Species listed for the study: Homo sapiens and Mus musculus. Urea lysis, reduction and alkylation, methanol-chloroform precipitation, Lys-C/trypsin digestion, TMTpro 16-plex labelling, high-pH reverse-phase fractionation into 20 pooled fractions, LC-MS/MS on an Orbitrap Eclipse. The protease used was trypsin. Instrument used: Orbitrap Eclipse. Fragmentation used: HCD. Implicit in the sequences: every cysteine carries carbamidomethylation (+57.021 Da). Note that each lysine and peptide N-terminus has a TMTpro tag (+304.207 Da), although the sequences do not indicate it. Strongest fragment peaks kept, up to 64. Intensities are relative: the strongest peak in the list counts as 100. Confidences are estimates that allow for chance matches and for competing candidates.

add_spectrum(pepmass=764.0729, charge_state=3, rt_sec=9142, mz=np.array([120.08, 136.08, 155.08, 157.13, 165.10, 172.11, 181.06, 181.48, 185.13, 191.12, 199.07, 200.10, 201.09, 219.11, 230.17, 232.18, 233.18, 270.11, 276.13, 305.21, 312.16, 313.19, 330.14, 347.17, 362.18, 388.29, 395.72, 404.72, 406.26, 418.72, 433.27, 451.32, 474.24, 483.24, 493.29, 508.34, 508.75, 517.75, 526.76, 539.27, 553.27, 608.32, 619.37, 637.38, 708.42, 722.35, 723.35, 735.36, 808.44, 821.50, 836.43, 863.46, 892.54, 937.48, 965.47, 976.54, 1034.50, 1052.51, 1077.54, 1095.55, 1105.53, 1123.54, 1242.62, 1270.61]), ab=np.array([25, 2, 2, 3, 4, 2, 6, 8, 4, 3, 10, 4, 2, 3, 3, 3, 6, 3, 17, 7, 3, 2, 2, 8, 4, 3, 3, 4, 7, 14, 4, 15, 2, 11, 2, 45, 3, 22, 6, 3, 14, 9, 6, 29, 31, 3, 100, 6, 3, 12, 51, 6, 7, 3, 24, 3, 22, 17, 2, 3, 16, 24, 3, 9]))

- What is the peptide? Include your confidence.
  {"TSDDIESAFQALAEGK": "99%"}

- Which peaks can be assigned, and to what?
  451.32 (y1), 508.34 (y2), 637.38 (y3), 708.42 (y4), 821.50 (y5), 892.54 (y6), 406.26 (b1), 493.29 (b2), 608.32 (b3), 723.35 (b4), 836.43 (b5), 965.47 (b6), 1052.51 (b7), 1123.54 (b8), 1270.61 (b9), 619.37 (y3-H2O), 1034.50 (b7-H2O), 1105.53 (b8-H2O), 808.44 (a5), 937.48 (a6), 1095.55 (a8), 1242.62 (a9), 157.13 (internal-AL-CO), 172.11 (internal-QA-CO), 185.13 (internal-AL), 191.12 (internal-AF-CO), 200.10 (internal-QA), 201.09 (internal-AE), 219.11 (internal-AF), 276.13 (internal-FQ), 313.19 (internal-QAL), 347.17 (internal-AFQ), 120.08 (immonium F), 305.21 (cleaved tag)

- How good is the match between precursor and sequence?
  The deviation from the calculated m/z of 764.0735 is -0.7 ppm.

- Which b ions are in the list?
  b1, b2, b3, b4, b5, b6, b7, b8 and b9.

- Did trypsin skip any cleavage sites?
  None present.

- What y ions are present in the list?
  y1, y2, y3, y4, y5 and y6.